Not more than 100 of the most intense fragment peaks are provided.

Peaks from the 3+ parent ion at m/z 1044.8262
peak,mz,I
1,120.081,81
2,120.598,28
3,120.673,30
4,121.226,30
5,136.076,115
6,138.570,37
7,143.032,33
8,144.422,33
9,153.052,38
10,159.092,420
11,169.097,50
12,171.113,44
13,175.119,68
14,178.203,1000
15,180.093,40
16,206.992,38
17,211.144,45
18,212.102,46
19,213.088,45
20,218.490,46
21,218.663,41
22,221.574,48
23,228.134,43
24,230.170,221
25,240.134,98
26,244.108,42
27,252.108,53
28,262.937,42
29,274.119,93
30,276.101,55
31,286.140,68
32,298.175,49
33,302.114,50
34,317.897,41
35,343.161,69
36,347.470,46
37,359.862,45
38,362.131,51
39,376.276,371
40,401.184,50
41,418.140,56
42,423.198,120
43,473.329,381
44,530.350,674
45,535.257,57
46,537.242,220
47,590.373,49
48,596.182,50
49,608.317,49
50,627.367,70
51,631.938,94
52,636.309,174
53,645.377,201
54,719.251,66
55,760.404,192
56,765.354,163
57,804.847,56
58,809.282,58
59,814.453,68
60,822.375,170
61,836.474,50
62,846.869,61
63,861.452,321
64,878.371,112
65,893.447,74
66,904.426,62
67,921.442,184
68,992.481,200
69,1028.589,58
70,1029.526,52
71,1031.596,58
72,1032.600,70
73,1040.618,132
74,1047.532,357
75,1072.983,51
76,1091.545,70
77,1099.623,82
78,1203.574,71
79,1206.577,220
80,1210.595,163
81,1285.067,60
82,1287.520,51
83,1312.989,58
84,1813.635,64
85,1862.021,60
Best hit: DGIHNVEGVAVDWMGDNLYWTDDGPK[TMT6plex]
Certainty: 99%
Close rivals: none close
Calculated mass: 3131.4498 Da; Intensity explained: 60%; Backbone bonds with an ion: 18 of 25; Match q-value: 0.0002; Protein: Prolow-density lipoprotein receptor-related protein 1 (Lrp1, Q91ZX7); Position in protein: 600-625; Taxon: Mus musculus; Order taken from the database: D1-I3, W13-L18
Fragment assignments:
y1	376.276
y2	473.329
y3	530.350
y4	645.377
y5	760.404
y6	861.452
y7	1047.532
y8	1210.595
b3	286.140
b4	423.198
b4++	212.102
b5	537.242
b6	636.309
b7	765.354
b8	822.375
b9	921.442
b10	992.481
b11	1091.545
b12	1206.577
y4-H2O	627.367
y7-H2O	1029.526
a6	608.317
a9	893.447
internal GI	171.113
internal NL	228.134
internal HN	252.108
internal DW-CO	274.119
internal DW	302.114
internal NVE	343.161
internal VDW	401.184
internal MGDN	418.140
imm. Y	136.076
imm. W	159.092
whole tag	230.170

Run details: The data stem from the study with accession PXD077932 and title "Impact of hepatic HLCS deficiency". Source species: Mus musculus. The peptides result from digestion with trypsin. Precursors were fragmented using HCD; instrument: Orbitrap Fusion Lumos.